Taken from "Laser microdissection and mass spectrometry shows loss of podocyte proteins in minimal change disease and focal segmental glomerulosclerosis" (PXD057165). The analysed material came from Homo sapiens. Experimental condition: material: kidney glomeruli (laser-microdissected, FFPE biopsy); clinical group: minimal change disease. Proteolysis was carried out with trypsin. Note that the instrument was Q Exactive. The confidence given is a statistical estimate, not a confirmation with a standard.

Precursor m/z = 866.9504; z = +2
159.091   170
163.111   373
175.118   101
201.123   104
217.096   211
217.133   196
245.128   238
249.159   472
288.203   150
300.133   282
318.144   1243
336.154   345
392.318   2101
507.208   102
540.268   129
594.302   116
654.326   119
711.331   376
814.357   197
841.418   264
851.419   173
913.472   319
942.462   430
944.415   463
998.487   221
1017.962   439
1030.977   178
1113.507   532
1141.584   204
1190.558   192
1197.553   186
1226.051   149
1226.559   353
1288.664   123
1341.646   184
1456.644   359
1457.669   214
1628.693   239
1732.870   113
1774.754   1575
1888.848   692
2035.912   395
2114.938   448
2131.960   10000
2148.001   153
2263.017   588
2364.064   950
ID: PTVFFDIAVDGEPLGR (prob. 60%)
Precursor neutral mass: 1731.886 Da
Ions assigned:
159.091   170 <unknown>
163.111   373 <unknown>
175.118   101 <y1>
201.123   104 <unknown>
217.096   211 <unknown>
217.133   196 <unknown>
245.128   238 <unknown>
249.159   472 <unknown>
288.203   150 <unknown>
300.133   282 <unknown>
318.144   1243 <unknown>
336.154   345 <unknown>
392.318   2101 <unknown>
507.208   102 <unknown>
540.268   129 <unknown>
594.302   116 <unknown>
654.326   119 <unknown>
711.331   376 <unknown>
814.357   197 <unknown>
841.418   264 <unknown>
851.419   173 <unknown>
913.472   319 <y9>
942.462   430 <unknown>
944.415   463 <unknown>
998.487   221 <unknown>
1017.962   439 <unknown>
1030.977   178 <unknown>
1113.507   532 <unknown>
1141.584   204 <y11>
1190.558   192 <unknown>
1197.553   186 <unknown>
1226.051   149 <unknown>
1226.559   353 <unknown>
1288.664   123 <y12>
1341.646   184 <unknown>
1456.644   359 <unknown>
1457.669   214 <unknown>
1628.693   239 <unknown>
1732.870   113 <unknown>
1774.754   1575 <unknown>
1888.848   692 <unknown>
2035.912   395 <unknown>
2114.938   448 <unknown>
2131.960   10000 <unknown>
2148.001   153 <unknown>
2263.017   588 <unknown>
2364.064   950 <unknown>